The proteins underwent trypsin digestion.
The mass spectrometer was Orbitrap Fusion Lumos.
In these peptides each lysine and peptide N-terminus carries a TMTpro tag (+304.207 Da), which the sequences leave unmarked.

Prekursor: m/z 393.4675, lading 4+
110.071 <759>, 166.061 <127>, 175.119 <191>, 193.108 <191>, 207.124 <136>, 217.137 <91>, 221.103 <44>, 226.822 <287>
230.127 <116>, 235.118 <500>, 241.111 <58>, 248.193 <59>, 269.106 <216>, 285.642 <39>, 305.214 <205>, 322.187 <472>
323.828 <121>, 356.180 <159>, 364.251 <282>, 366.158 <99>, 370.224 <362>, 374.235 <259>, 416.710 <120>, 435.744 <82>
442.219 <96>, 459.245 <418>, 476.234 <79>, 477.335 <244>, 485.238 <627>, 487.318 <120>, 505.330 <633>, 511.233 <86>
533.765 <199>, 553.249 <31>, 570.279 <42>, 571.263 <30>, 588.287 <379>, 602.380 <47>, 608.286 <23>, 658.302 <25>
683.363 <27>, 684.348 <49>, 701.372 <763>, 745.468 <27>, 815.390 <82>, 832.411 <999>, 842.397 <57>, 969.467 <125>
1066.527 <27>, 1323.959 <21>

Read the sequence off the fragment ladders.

Since the precursor at m/z 393.4675 has charge 4+, its neutral mass is 1569.841 Da.

y series, reading in from the C-terminus, initial value water plus a proton (19.018):
y1 175.119: +156.101 = R
y2 322.187: +147.068 = F
y3 459.245: +137.058 = H
y4 588.287: +129.042 = E
y5 701.372: +113.085 = L/I
y6 832.411: +131.039 = M
y7 969.467: +137.056 = H
y8 1066.527: +97.060 = P
Intact peptide (MH+) less the final y ion: 504.32 = a gap consistent with L/I + S, or T + V, after taking off the terminal +304.21

We read the b series from the N-terminus, starting from a proton (1.007):
b2 505.330: +504.323 = a gap consistent with L/I + S, or T + V, after taking off the terminal +304.21
b3 602.380: +97.050 = P

Partial sequence: (504.323 Da)PHMLEHFR. L is written for L/I.

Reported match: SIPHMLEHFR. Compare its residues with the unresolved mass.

504.323: (tmtpro)-SI, 504.323 by calculation
The peptide's calculated mass is 1569.841 Da.

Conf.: 0.99
Annotated peaks: 110.071 (imm(H)); 175.119 (y1); 207.124 (internal PH-CO); 230.127 (y3^2); 235.118 (internal PH); 241.111 (internal HM-CO); 269.106 (internal HM); 285.642 (y4-H2O^2); 305.214 (whole tag); 322.187 (y2); 323.828 (y7^3); 356.180 (y8^3); 364.251 (a1); 366.158 (internal PHM); 370.224 (b4^2); 416.710 (y6^2); 435.744 (b5^2); 442.219 (y3-NH3); 459.245 (y3); 476.234 (y7-H2O^2); 477.335 (a2); 485.238 (y7^2); 487.318 (b2-H2O); 505.330 (b2); 511.233 (internal HMLE); 533.765 (y8^2); 570.279 (y4-H2O); 571.263 (y4-NH3); 588.287 (y4); 602.380 (b3); 608.286 (internal PHMLE); 683.363 (y5-H2O); 684.348 (y5-NH3); 701.372 (y5); 815.390 (y6-NH3); 832.411 (y6); 969.467 (y7); 1066.527 (y8)